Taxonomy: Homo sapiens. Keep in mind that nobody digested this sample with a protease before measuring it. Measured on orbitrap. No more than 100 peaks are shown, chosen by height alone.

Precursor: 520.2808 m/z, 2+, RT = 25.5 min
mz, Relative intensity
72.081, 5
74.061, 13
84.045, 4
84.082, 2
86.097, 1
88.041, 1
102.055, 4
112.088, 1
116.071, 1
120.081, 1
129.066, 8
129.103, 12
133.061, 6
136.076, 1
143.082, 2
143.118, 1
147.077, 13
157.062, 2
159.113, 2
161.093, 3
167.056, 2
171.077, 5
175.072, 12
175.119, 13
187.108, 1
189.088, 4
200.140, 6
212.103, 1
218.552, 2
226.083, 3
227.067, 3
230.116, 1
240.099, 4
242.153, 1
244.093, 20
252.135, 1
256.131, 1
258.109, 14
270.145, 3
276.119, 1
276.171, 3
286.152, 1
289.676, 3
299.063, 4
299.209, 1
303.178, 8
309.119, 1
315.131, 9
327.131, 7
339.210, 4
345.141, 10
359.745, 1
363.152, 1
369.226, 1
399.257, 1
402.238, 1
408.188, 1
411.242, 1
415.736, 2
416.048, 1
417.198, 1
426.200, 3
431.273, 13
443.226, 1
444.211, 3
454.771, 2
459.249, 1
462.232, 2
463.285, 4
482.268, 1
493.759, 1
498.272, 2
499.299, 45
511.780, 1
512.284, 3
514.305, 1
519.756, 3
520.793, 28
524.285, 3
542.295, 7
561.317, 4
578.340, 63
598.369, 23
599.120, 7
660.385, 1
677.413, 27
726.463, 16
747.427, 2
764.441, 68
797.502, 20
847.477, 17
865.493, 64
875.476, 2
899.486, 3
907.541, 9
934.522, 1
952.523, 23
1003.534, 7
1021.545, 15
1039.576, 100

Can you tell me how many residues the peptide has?
Number of residues: 9.

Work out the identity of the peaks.
m/z 72.081: V immonium
m/z 74.061: T immonium
m/z 84.045: Q-NH3 immonium
m/z 84.082: K-NH3 immonium
m/z 112.088: R-NH3 immonium
m/z 120.081: F immonium
m/z 147.077: a2
m/z 157.062: b2-H2O
m/z 159.113: int SV-CO
m/z 161.093: int ST-CO
m/z 171.077: int ST-H2O
m/z 175.072: b2
m/z 175.119: y1
m/z 187.108: int SV
m/z 189.088: int ST
m/z 258.109: b3-H2O
m/z 276.119: b3
m/z 276.171: int FK
m/z 286.152: y2-NH3
m/z 289.676: y4++
m/z 303.178: y2
m/z 339.210: y5++
m/z 345.141: b4-H2O
m/z 363.152: b4
m/z 431.273: y3
m/z 444.211: b5-H2O
m/z 561.317: y4-NH3
m/z 578.340: y4
m/z 660.385: y5-NH3
m/z 677.413: y5
m/z 764.441: y6
m/z 847.477: y7-H2O
m/z 865.493: y7
m/z 952.523: y8

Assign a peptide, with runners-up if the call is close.
#1 SSTSVFKQR (very high, 99%)
Probable co-eluting peptide: DQAKVPVQR [z=2] - b2 244.093, b3 315.131, b4 443.226, y4 499.299, b5 542.295, y5 598.369, y6 726.463, y7 797.502